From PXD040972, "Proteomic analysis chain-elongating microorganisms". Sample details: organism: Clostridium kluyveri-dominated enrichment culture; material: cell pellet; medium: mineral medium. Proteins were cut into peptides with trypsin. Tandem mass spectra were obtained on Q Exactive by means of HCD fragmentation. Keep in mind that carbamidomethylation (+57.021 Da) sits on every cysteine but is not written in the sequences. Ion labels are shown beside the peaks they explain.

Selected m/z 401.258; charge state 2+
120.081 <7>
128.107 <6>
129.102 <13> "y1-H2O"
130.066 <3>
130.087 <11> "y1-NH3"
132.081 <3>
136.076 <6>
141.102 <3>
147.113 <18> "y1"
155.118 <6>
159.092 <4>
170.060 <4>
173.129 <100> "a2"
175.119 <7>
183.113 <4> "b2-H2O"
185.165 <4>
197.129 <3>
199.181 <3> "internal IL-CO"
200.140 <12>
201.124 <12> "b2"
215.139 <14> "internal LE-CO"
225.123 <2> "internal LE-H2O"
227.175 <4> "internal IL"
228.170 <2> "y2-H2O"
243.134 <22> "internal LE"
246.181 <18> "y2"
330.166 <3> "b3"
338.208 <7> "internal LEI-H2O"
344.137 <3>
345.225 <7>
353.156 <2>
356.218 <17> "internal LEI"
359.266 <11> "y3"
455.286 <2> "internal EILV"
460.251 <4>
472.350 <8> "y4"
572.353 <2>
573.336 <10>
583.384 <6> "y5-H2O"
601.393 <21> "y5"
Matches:
1) SLEILVK (confidence 0.99)
Mods: none
Calculated mass: 800.5008 Da
Bonds covered: 5 of 6
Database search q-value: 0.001
Order not shown by the fragments: S1-L2